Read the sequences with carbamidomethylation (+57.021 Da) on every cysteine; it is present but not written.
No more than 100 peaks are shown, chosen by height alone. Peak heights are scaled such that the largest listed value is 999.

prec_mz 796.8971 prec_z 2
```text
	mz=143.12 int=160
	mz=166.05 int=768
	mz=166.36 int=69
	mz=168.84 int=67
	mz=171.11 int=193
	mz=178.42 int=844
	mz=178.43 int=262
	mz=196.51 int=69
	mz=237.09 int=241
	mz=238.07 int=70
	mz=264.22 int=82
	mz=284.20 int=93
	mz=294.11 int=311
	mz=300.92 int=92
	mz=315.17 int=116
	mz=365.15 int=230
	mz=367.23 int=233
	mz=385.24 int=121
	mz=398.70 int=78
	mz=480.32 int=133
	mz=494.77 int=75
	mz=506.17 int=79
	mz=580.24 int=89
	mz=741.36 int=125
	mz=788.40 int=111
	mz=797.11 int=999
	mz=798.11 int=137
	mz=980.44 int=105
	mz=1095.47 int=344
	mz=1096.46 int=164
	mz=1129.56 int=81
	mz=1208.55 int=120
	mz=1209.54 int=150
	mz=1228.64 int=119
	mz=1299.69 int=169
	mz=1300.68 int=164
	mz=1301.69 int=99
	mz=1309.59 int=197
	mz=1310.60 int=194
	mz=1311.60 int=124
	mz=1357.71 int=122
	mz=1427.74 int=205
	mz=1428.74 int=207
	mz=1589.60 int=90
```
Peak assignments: 166.05 y1, 1095.47 y11, 294.11 y3, 237.09 y2, 367.23 b4-H2O, 365.15 y4, 1428.74 b15 isotope, 1427.74 b15, 1309.59 y13, 1310.60 y13 isotope, 171.11 b2, 1299.69 b13, 1300.68 b13 isotope, 1096.46 y11 isotope, 143.12 a2, 480.32 b5-H2O, 1311.60 y13 2nd isotope, 385.24 b4, 1208.55 y12, 1228.64 b12, 315.17 internal-EKG, 980.44 y10, 1301.69 b13 2nd isotope, 284.20 b3
Hits:
- AVLTIDEKGTEAAGAM(ox) (0.99)
Chemical formula: C66H113N17O26S
Mass error: +2.1 ppm
Matched intensity: 57%
Protein match: Alpha-1-antitrypsin (SERPINA1, P01009)
Residues: 360-375
Termini: one end was not made by the enzyme

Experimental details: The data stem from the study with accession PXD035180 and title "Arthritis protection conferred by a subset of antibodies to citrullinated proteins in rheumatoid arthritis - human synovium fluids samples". Organism of origin: Homo sapiens. Sample details: material: synovial fluid, immunoprecipitated; clinical group: rheumatoid arthritis. Protein cleavage by trypsin. Mass spectrometer: Orbitrap Fusion Lumos. Fragmentation method: HCD.